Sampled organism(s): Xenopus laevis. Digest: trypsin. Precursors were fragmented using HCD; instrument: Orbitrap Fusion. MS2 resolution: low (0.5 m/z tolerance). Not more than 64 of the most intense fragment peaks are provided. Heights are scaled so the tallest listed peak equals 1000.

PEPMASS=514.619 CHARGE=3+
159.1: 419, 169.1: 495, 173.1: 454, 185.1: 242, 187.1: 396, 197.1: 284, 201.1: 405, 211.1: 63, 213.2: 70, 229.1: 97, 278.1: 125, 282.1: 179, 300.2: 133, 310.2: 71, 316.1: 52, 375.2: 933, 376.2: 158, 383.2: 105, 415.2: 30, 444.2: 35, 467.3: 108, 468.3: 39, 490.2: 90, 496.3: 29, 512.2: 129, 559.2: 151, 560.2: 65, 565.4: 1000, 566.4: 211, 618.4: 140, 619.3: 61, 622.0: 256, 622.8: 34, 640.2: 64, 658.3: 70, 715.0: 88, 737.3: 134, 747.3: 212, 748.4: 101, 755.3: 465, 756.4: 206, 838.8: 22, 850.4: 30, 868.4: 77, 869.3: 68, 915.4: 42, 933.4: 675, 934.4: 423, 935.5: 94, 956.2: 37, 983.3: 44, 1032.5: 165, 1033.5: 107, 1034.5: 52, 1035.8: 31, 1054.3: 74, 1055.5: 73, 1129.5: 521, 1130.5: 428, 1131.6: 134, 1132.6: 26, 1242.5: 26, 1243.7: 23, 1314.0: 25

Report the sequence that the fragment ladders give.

The uncharged mass of the precursor at m/z 514.619 (3+) is 1540.835 Da.

Start at 19.018 (water plus a proton) and follow the y series from the C-terminus:
y2 278.1: +259.1 = a gap that could be C + R, or K/Q + M
y3 375.2: +97.1 = P
y4 490.2: +115.0 = D
y5 618.4: +128.2 = K/Q
y6 747.3: +128.9 = E
y7 933.4: +186.1 = W
y8 1032.5: +99.1 = V
y9 1129.5: +97.0 = P
y10 1242.5: +113.0 = L/I
What is left from the last y ion to MH+: 299.3 = a gap that could be L/I + W

b ions read from the N-terminal end; the starting point is a proton (1.007):
b2 201.1: +200.1 = a gap that could be A + E, or C + P, or L/I + S, or T + V
b3 300.2: +99.1 = V

These steps get as far as {200.1}VLPVWE(K/Q)DP{259.1}, leaving the gaps open. Each L may be isoleucine.

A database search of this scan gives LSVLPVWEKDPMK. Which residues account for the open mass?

- LS: calculated 200.116, observed 200.1
- MK: calculated 259.135, observed 259.1
Total: 1540.832 Da calculated, 1540.835 Da from the precursor.

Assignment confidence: 0.99
Explained peaks: immonium W (159.1), a2+ (173.1), b2+ (201.1), y2+ (278.1), b3-H2O+ (282.1), b3+ (300.2), y3+ (375.2), y3+ M+1 (376.2), y7++ (467.3), y4+ (490.2), y9++ (565.4), y5+ (618.4), y5+ M+1 (619.3), y10++ (622.0), y12++ (715.0), y6+ (747.3), y6+ M+1 (748.4), y7+ (933.4), y7+ M+1 (934.4), y8+ (1032.5), y8+ M+1 (1033.5), y9+ (1129.5), y9+ M+1 (1130.5), y10+ (1242.5), y10+ M+1 (1243.7)